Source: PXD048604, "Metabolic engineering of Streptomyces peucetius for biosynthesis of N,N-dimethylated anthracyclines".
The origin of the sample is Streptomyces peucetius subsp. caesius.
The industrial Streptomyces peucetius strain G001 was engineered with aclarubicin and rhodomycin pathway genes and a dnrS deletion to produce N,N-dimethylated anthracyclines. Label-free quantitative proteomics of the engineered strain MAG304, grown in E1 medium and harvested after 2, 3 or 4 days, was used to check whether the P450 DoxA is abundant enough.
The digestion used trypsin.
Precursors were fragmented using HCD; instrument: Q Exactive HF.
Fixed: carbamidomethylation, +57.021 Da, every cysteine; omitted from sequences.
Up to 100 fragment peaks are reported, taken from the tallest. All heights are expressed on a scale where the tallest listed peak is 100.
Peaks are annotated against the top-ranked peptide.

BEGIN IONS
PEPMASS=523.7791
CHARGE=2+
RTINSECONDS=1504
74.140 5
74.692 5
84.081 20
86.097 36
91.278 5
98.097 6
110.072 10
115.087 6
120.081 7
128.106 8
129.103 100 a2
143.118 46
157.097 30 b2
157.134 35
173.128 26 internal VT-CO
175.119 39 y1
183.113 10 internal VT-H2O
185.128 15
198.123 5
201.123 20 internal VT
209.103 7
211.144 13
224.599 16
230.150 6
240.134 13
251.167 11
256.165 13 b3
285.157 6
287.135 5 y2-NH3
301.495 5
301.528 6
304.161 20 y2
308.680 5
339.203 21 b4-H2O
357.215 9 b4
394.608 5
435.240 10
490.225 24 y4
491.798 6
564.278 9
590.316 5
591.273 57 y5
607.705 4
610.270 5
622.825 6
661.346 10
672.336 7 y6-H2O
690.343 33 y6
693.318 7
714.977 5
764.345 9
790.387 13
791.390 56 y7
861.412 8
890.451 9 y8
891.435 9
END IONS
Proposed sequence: GVVTVTGEER
How sure: 0.99
Lower-ranked matches: none
Monoisotopic mass: 1045.5404 Da
Explained intensity: 54%
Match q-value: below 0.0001
Observed mass: 1045.544 Da